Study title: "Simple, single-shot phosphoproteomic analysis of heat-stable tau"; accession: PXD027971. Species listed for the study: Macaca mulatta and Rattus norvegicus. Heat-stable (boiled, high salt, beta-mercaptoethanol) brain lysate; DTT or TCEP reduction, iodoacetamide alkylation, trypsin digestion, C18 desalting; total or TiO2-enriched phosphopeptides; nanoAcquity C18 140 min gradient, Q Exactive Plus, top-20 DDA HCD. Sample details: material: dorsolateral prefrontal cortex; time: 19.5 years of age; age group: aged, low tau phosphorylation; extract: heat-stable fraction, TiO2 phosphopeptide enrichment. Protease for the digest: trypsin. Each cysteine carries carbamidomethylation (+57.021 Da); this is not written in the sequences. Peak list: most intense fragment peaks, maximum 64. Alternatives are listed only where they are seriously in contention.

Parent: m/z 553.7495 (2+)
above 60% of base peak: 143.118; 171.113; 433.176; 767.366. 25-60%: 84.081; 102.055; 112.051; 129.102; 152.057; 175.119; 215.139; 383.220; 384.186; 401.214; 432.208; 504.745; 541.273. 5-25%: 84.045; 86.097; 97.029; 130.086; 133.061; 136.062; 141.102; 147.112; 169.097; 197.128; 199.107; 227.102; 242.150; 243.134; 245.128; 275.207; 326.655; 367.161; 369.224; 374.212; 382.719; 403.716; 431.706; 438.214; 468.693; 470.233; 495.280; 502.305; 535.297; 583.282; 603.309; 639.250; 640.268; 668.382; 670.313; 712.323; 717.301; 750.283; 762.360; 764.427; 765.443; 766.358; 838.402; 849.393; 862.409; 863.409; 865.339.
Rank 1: AVAPEAS[Phospho]PER
Chance of being right: 99%
Competing matches: none
Molecular formula: C43H72N13O19P; Monoisotopic mass: 1105.4805 Da; Precursor mass error: +3.6 ppm; Share of listed intensity explained: 43%; Bonds covered: 5 of 9; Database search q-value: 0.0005; Source protein: Protein dispatched homolog 2 (DISP2, F7E6M7); Protein positions: 45-54
Peak labels:
175.119 → y1
401.214 → y3
639.250 → y5
865.339 → y7
433.176 → y7(2+)
468.693 → y8(2+)
171.113 → b2
242.150 → b3
384.186 → y3-17
470.233 → y4-98
541.273 → y5-98
670.313 → y6-98
750.283 → y6-18
767.366 → y7-98
838.402 → y8-98
143.118 → a2
84.045 → imm E-18
102.055 → imm E